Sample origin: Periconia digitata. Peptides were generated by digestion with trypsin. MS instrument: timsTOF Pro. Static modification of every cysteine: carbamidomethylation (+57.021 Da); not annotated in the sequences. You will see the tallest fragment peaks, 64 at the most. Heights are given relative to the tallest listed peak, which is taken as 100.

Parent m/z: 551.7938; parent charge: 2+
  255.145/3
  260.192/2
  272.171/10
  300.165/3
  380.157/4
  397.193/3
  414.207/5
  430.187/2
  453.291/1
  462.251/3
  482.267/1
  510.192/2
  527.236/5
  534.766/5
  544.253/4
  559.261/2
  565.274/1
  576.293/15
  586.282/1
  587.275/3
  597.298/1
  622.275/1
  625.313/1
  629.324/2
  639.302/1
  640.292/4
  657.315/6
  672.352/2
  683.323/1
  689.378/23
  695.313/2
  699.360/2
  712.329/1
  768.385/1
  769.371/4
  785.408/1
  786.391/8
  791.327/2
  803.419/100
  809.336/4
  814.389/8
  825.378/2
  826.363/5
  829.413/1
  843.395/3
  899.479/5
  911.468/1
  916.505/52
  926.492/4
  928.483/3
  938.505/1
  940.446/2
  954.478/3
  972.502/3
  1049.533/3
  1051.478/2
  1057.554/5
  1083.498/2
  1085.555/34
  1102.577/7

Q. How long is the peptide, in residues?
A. Number of residues: 9.

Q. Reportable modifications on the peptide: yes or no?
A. No.

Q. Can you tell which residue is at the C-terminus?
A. K, that is, lysine.

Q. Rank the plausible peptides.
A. WLNLNSDIK, probability 99%

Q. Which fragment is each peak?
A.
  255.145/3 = none
  260.192/2 = y2
  272.171/10 = a2
  300.165/3 = b2
  380.157/4 = none
  397.193/3 = b3-NH3
  414.207/5 = b3
  430.187/2 = internal LNSD
  453.291/1 = none
  462.251/3 = y4
  482.267/1 = none
  510.192/2 = none
  527.236/5 = none
  534.766/5 = none
  544.253/4 = none
  559.261/2 = y5-NH3
  565.274/1 = none
  576.293/15 = y5
  586.282/1 = none
  587.275/3 = none
  597.298/1 = none
  622.275/1 = none
  625.313/1 = none
  629.324/2 = none
  639.302/1 = none
  640.292/4 = none
  657.315/6 = none
  672.352/2 = y6-NH3
  683.323/1 = none
  689.378/23 = y6
  695.313/2 = none
  699.360/2 = none
  712.329/1 = none
  768.385/1 = none
  769.371/4 = none
  785.408/1 = y7-H2O
  786.391/8 = y7-NH3
  791.327/2 = none
  803.419/100 = y7
  809.336/4 = none
  814.389/8 = none
  825.378/2 = b7-H2O
  826.363/5 = b7-NH3
  829.413/1 = none
  843.395/3 = b7
  899.479/5 = y8-NH3
  911.468/1 = none
  916.505/52 = y8
  926.492/4 = none
  928.483/3 = none
  938.505/1 = none
  940.446/2 = none
  954.478/3 = none
  972.502/3 = none
  1049.533/3 = none
  1051.478/2 = none
  1057.554/5 = none
  1083.498/2 = none
  1085.555/34 = none
  1102.577/7 = prec

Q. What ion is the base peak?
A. That's y7 at m/z 803.419, in other words the last 7 residues (NLNSDIK), charge 1+.

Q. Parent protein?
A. Importin-95 (PDIGIT_LOCUS9614, A0A9W4UHX7), residues 80 to 88.